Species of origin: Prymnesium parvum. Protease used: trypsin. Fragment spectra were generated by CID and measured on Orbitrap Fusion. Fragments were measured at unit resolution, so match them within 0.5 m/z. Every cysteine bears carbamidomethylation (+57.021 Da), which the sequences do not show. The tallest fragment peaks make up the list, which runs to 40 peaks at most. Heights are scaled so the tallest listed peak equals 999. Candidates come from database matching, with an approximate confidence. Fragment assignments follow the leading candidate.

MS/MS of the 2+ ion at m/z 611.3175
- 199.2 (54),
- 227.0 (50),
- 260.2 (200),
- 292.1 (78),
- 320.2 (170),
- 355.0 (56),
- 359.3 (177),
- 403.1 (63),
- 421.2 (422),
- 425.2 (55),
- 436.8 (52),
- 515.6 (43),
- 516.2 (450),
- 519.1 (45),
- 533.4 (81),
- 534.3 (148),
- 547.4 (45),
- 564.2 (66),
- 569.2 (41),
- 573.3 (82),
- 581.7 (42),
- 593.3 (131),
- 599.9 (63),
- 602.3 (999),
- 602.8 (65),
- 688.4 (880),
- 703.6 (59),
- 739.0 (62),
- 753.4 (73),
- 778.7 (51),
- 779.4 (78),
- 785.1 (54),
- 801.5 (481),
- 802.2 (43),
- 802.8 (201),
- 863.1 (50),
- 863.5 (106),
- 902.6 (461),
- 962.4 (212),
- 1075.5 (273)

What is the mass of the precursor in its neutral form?
(m/z − 1.00728) × 2 = 1220.620 Da.

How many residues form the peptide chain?
11 residues long.

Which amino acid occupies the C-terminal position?
The residue is lysine (K).

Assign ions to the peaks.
[(260.2, "y2 +LK"), (359.3, "y3 +V"), (573.3, "y5 +DV"), (688.4, "y6 +D"), (801.5, "y7 +I"), (902.6, "y8 +T"), (533.4, "y9^2 +Y"), (320.2, "b3 +[Formyl]-GAY"), (421.2, "b4 +T"), (534.3, "b5 +I"), (863.5, "b8 +DDV"), (962.4, "b9 +V"), (1075.5, "b10 +L"), (403.1, "b4-H2O"), (516.2, "b5-H2O"), (292.1, "a3"), (602.3, "p-H2O^2")]

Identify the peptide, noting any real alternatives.
[Formyl]-GAYTIDDVVLK
Estimated probability: 0.85
Next best: another sequence or form (0.15)

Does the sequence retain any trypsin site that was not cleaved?
No, none.